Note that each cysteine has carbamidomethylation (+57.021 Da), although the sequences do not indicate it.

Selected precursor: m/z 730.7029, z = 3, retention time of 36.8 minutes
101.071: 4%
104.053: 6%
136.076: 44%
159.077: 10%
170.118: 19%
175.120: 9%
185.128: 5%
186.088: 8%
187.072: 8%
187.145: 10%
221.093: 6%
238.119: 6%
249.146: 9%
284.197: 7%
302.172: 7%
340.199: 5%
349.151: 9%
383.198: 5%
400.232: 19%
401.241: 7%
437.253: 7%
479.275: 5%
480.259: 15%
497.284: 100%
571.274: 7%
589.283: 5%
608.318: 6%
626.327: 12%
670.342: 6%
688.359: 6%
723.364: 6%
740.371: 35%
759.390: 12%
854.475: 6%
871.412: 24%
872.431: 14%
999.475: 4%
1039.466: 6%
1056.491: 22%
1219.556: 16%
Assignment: DATSK(hib)VALVYGQMNEPPGAR 0.90
PTMs: hydroxyisobutyrylation on K5 | Calculated mass: 2189.0787 Da | Cleavages seen: 13 of 19 | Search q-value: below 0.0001 | Protein: ATP synthase F(1) complex catalytic subunit beta, mitochondrial (Atp5f1b, P56480) | Location: 260-279 | Taxon: Mus musculus | Precursor neutral mass: 2189.087 Da | Stretches of unproven order: D1-A2, T3-K5, L8-V9, P17-A19
Ions assigned:
- y5, 497.284
- immonium Y, 136.076
- y7, 740.371
- y8, 871.412
- y10, 1056.491
- y4, 400.232
- y11, 1219.556
- y5-NH3, 480.259
- y6, 626.327
- b7, 759.390
- a2, 159.077
- y5 2+, 249.146
- int. YGQ, 349.151
- y1, 175.120
- b2, 187.072
- int. GQ, 186.088
- int. SK(hib), 302.172
- int. VAL, 284.197
- int. SK(hib)V, 401.241
- b5-H2O, 571.274
- y10-NH3, 1039.466
- b6-H2O, 670.342
- immonium M, 104.053
- int. YG, 221.093
- b6, 688.359
- y6-H2O, 608.318
- b5, 589.283
- int. AL, 185.128
- immonium Q, 101.071
- y9, 999.475

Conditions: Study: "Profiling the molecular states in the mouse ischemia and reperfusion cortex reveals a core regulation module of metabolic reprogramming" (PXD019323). The sample material stems from Mus musculus. Brain tissue lysed in 8 M urea, reduced, alkylated, trypsin digested; lactylpeptides enriched with pan anti-lactyllysine antibody beads; nanoLC (EASY-nLC 1000, 15 cm C18) on Q Exactive Plus, DDA top 12. Enzymatic digestion was performed using trypsin. Instrument and fragmentation method: Q Exactive Plus, HCD.